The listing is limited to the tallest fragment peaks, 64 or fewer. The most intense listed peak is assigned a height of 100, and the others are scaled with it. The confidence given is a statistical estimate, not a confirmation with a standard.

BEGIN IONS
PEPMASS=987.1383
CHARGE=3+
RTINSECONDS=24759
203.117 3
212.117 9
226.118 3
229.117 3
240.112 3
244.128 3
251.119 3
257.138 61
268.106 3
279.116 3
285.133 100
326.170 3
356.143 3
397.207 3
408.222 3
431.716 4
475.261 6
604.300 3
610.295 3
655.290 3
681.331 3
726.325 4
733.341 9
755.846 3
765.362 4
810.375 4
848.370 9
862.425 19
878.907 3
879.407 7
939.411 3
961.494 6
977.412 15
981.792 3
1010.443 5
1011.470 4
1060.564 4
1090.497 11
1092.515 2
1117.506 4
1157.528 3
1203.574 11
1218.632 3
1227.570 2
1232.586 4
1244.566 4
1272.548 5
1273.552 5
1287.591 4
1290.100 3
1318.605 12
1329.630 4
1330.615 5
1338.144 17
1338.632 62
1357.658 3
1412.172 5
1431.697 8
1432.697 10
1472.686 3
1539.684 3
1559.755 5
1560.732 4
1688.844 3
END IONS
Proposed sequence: HFPDLAEEAFDKQIDLIEDEESNVR
Match confidence: very strong, 99%
Elemental formula: C129H195N33O47
Precursor error: +1.6 ppm
Share of listed intensity explained: 63%
Cleavages seen: 18 of 24
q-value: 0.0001
Source protein: Apoptosis inhibitor 5 (TRIADDRAFT_62351, B3SDJ2)
Protein positions: 57-81
Measured neutral mass: 2958.393 Da
Fragment matches:
- 475.261: y4+
- 604.300: y5+ +E
- 733.341: y6+ +E
- 848.370: y7+ +D
- 977.412: y8+ +E
- 1090.497: y9+ +I
- 1203.574: y10+ +L
- 1318.605: y11+ +D
- 1431.697: y12+ +I
- 1559.755: y13+ +Q
- 1338.144: y23++
- 285.133: b2+ +HF
- 610.295: b5+ +PDL
- 681.331: b6+ +A
- 810.375: b7+ +E
- 939.411: b8+ +E
- 1010.443: b9+ +A
- 1157.528: b10+ +F
- 1272.548: b11+ +D
- 878.907: b15++
- 1329.630: y23-NH3++
- 755.846: b13-H2O++
- 257.138: a2+
- 229.117: int(DL)
- 244.128: int(DK)
- 326.170: int(PDL)
- 397.207: int(PDLA)
- 655.290: int(PDLAEE)
- 1273.552: b11+ isotope
- 1432.697: y12+ isotope

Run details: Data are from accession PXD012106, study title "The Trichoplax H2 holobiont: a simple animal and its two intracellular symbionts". Species: Trichoplax sp. H2. Cleavage enzyme: trypsin. The instrument in this experiment was Q Exactive; ions were fragmented by HCD.